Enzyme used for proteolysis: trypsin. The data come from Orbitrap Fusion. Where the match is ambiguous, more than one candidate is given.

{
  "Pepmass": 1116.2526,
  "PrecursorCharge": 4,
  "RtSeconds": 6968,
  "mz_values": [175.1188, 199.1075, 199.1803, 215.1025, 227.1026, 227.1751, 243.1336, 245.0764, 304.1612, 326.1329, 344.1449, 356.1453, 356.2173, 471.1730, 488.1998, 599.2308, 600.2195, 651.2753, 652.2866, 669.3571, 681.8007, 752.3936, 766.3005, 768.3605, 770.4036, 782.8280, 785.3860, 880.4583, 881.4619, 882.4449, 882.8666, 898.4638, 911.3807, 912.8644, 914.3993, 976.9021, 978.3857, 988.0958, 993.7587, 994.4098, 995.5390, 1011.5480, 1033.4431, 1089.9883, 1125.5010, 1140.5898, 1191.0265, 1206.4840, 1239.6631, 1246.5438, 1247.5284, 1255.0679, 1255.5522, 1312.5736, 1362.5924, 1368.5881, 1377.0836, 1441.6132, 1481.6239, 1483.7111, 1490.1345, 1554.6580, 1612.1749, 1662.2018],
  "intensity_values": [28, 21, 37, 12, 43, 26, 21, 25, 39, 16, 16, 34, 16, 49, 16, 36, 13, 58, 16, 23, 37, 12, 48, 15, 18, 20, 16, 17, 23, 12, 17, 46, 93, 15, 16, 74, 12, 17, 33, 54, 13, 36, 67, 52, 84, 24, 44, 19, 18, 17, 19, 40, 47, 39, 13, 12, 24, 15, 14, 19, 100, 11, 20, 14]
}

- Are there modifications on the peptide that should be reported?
  No, none to report.

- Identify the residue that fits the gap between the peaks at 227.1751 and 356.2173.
  gap=129.0422; residue=glutamate (E); residue mass=129.0426

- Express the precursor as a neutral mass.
  First m/z − 1.00728, then × 4: 4460.981 Da.

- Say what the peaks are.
  175.12	y1
199.11	EP-CO internal
199.18	a2
215.10	VD internal
227.10	EP internal
227.18	b2
243.13	IE internal
245.08	DE internal
304.16	y2
326.13	EVD-H2O internal
344.14	EVD internal
356.15	EPE internal
356.22	b3
471.17	DEPE internal
599.23	PEEDQ internal
651.28	y5
669.36	b6
681.80	y11(2+)
752.39	b7-H2O
766.30	y6
770.40	b7
782.83	y13(2+)
880.46	b8-H2O
882.87	y15(2+)
898.46	b8
911.38	y16(2+)
976.90	y17(2+)
993.76	y26(3+)
1011.55	b9
1033.44	y18(2+)
1089.99	y19(2+)
1125.50	y20(2+)
1140.59	b10
1191.03	y21(2+)
1206.48	y10
1239.66	b11
1246.54	y22-NH3(2+)
1312.57	y23(2+)
1362.59	y11
1368.59	y24-NH3(2+)
1377.08	y24(2+)
1441.61	y25(2+)
1481.62	y26-NH3(2+)
1483.71	b13
1490.13	y26(2+)
1554.66	y27(2+)
1612.17	y28(2+)

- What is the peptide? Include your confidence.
  * LIEANQTQIEVDEPEEDQMALLMGAESDRPVEDDMSEER, probability 0.99